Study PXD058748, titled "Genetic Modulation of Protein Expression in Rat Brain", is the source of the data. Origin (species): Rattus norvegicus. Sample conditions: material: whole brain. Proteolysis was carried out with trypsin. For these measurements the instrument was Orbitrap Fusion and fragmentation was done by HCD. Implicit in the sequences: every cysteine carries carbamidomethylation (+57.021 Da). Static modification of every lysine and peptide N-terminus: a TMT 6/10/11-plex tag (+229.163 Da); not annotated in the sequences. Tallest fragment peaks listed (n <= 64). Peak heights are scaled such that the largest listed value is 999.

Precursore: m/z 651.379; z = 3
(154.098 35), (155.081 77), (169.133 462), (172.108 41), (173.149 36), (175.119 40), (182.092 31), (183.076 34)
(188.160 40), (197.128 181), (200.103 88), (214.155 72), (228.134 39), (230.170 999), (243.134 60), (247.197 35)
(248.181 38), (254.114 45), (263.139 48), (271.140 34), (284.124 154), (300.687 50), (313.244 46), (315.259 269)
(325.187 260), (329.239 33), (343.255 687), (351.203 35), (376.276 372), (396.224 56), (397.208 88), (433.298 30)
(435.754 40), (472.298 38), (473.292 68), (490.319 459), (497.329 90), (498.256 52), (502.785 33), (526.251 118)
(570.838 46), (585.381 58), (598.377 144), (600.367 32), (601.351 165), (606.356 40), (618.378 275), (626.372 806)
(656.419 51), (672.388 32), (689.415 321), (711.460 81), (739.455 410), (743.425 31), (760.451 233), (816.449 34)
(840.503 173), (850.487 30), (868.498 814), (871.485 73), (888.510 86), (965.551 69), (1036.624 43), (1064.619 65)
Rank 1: LPGELEPVQAAQNK
Confidence: 99%
Runners-up: none
Modifications: only the fixed ones
Chemical formula: C81[13C]8H148N20[15N]2O26
Monoisotopic mass: 1951.1144 Da
Intensity explained: 89%
Cleavages seen: 12 of 13
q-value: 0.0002
Protein: Eukaryotic translation initiation factor 3 subunit G (Eif3g, Q5RK09)
Location: 196-209
Organism: Rattus norvegicus
Precursor neutral mass: 1951.115 Da
Residues whose order the peaks leave open: P2-G3
Explained peaks: 230.17 -> whole tag, 868.50 -> b6, 626.37 -> b4, 343.26 -> b1, 169.13 -> int(PV-CO), 490.32 -> y2, 739.46 -> b5, 376.28 -> y1, 689.42 -> y4, 618.38 -> y3, 315.26 -> a1, 325.19 -> int(PVQ), 760.45 -> y5, 197.13 -> int(PV), 840.50 -> a6, 601.35 -> y3-NH3, 284.12 -> int(PGE), 598.38 -> a4, 526.25 -> int(PGELE), 497.33 -> b3, 200.10 -> int(QA), 397.21 -> int(PGEL), 888.51 -> y6, 711.46 -> a5, 155.08 -> int(PG), 871.49 -> y6-NH3, 965.55 -> b7, 473.29 -> y2-NH3, 1064.62 -> b8, 243.13 -> int(EL), 396.22 -> int(PVQA), 1036.62 -> a8, 172.11 -> int(QA-CO), 228.13 -> int(VQ), 271.14 -> int(QAA), 672.39 -> y4-NH3, 600.37 -> y3-H2O, 743.43 -> y5-NH3, 850.49 -> b6-H2O